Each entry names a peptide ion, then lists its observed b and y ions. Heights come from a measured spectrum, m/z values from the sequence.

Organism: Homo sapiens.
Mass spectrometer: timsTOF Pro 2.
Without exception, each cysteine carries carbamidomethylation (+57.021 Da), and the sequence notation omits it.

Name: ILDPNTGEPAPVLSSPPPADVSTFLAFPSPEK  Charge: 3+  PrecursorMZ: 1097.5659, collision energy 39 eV
342.202 (53) b3
373.208 (290) y3
460.240 (127) y4
553.298 (227) b5
557.293 (153) y5
654.346 (150) b6
704.361 (256) y6
775.398 (214) y7
840.410 (63) b8
851.938 (150) y16(2+)
888.483 (177) y8
900.464 (1000) y17(2+)
943.980 (179) y18(2+)
1008.500 (311) b10
1035.551 (145) y9
1044.038 (156) y20(2+)
1093.573 (71) y21(2+)
1142.099 (208) y22(2+)
1204.621 (106) b12
1223.631 (127) y11
1226.144 (161) y24(2+)
1317.705 (121) b13
1319.176 (195) y26(2+)
1322.699 (140) y12
1404.737 (148) b14
1437.726 (161) y13
1491.769 (150) b15

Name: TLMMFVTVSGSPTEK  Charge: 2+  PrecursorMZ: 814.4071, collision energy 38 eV
215.139 (852) b2
276.155 (176) y2
346.180 (608) b3
377.203 (257) y3
474.256 (595) y4
477.220 (399) b4
561.288 (61) y5
618.309 (648) y6
624.288 (284) b5
705.341 (426) y7
723.357 (439) b6
804.410 (358) y8
824.404 (284) b7
905.457 (1000) y9
1004.526 (257) y10
1151.594 (236) y11
1282.635 (331) y12
1413.675 (318) y13

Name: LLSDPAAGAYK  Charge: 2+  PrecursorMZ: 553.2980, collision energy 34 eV
227.175 (1000) b2
310.176 (571) y2
381.213 (428) y3
438.235 (768) y4
509.272 (669) y5
580.309 (821) y6
677.362 (634) y7
792.389 (438) y8
879.421 (464) y9
992.505 (616) y10

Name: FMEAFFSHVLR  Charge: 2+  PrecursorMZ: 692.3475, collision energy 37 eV
279.116 (1000) b2
479.196 (337) b4
611.362 (807) y5
758.431 (868) y6
905.499 (783) y7
976.536 (916) y8
1105.579 (470) y9
1236.619 (277) y10

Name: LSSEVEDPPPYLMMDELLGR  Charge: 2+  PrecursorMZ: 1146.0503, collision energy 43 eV
232.140 (968) y2
516.266 (819) b5
645.309 (1000) b6
702.378 (851) y6
760.336 (989) b7
857.389 (277) b8
964.459 (319) y8
1434.712 (681) y12
1531.765 (223) y13

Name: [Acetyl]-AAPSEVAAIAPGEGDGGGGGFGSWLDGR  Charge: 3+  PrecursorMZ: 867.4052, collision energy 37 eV
347.167 (302) y3
460.251 (332) y4
498.219 (322) b5
526.251 (390) y10(2+)
554.762 (307) y11(2+)
583.273 (400) y12(2+)
597.288 (375) b6
611.784 (307) y13(2+)
646.331 (385) y5
668.325 (1000) b7
697.808 (371) y15(2+)
733.363 (512) y6
739.362 (678) b8
762.329 (234) y16(2+)
790.384 (205) y7
839.366 (327) y18(2+)
852.446 (371) b9
874.885 (727) y19(2+)
923.483 (449) b10
937.453 (263) y8
966.945 (463) y21(2+)
994.474 (181) y9
1002.464 (351) y22(2+)
1051.496 (44) y10
1051.998 (317) y23(2+)
1108.517 (171) y11
1160.035 (410) y25(2+)
1208.562 (117) y26(2+)
1222.560 (307) y13

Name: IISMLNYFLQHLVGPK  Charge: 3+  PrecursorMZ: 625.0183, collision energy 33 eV
301.187 (371) y3
314.207 (464) b3
650.398 (450) y6
714.904 (1000) y12(2+)
778.457 (298) y7
823.940 (609) y14(2+)
880.482 (450) y15(2+)
891.541 (543) y8
1201.673 (437) y10
1315.716 (397) y11

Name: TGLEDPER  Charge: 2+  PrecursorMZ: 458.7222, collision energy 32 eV
304.162 (866) y2
401.203 (893) b4
401.214 (509) y3
516.230 (1000) b5
516.241 (527) y4
645.284 (482) y5
758.368 (473) y6
815.389 (509) y7

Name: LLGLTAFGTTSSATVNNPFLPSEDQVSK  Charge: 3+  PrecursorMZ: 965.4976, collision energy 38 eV
445.217 (920) y8(2+)
498.329 (265) b5
569.366 (371) b6
576.299 (411) y5
623.819 (1000) y11(2+)
716.434 (351) b7
889.426 (682) y8
960.471 (523) y18(2+)
1002.510 (623) y9
1062.583 (278) b11
1149.579 (252) y10
1246.631 (245) y11
1321.700 (292) b14

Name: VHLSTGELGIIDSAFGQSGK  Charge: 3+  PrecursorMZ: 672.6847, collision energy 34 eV
237.135 (631) b2
291.166 (425) y3
350.219 (123) b3
419.225 (279) y4
419.227 (497) b8(2+)
437.251 (251) b4
447.738 (307) b9(2+)
476.246 (1000) y5
504.280 (190) b10(2+)
538.298 (268) b5
560.822 (441) b11(2+)
595.320 (291) b6
623.315 (625) y6
646.846 (324) y13(2+)
661.851 (609) b13(2+)
694.352 (324) y7
697.370 (162) b14(2+)
724.362 (458) b7
781.384 (425) y8
837.446 (235) b8
894.468 (480) b9
896.411 (609) y9
935.471 (246) b19(2+)
1007.552 (469) b10
1009.495 (586) y10
1120.636 (369) b11
1122.579 (134) y11
1179.600 (341) y12